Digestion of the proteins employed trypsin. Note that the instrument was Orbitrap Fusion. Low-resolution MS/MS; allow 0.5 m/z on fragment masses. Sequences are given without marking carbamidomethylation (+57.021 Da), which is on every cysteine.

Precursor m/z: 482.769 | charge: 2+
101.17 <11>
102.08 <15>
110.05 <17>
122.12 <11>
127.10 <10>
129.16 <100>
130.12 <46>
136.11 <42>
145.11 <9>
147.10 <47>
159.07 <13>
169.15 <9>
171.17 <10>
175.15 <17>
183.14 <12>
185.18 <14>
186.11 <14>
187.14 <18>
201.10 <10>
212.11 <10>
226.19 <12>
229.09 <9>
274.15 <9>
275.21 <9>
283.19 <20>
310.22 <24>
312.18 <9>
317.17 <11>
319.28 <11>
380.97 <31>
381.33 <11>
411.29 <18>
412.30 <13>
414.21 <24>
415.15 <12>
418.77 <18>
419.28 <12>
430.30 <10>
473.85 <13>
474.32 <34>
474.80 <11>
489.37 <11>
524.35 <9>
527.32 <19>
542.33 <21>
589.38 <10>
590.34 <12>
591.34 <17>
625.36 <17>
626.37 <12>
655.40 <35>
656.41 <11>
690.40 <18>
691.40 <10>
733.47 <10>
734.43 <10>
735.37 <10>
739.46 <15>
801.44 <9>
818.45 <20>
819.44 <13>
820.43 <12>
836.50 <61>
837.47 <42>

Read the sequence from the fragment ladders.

The 2+ precursor at m/z 482.769 corresponds to a neutral mass of 963.523 Da.

y ladder as read from the C-terminus, with water plus a proton (19.018) as the base:
y1 147.10: +128.08 = K/Q
y2 310.22: +163.12 = Y
y? 625.36: +315.14 = a gap, perhaps E + W
y? 739.46: +114.10 = N
y? 836.50: +97.04 = P
From the end of the y ladder to the whole peptide (MH+): 128.03 = K/Q

b series, N-terminal end first, starting from the mass of a proton (1.007):
b2 226.19: +225.18 = a gap, perhaps K/Q + P
b4 411.29: +185.10 = a gap, perhaps A + N, or G + K/Q
b5 542.33: +131.04 = M
b6 655.40: +113.07 = L/I
b7 818.45: +163.05 = Y
MH+ less water exceeds the last b ion by 128.07, corresponding to K/Q

Across the two ladders, b 411.29 to the complement of y 625.36: 71.11 = A

matched_peptide = KPNAMIYK; calculated_mass = 963.521 Da. The steps do not tell L from I or K from Q, so the letters chosen there are not shown by the ladders.

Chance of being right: 0.99
Assignments: 129.16 y1-H2O, 836.50 y7, 147.10 y1, 136.11 immonium Y, 837.47 y7 iso1, 655.40 b6, 310.22 y2, 542.33 b5, 818.45 b7, 411.29 b4, 418.77 y7²⁺, 625.36 y5, 739.46 y6, 473.85 precursor-H2O²⁺, 226.19 b2, 656.41 b6 iso1, 101.17 a1, 801.44 b7-NH3, 524.35 b5-H2O, 312.18 a3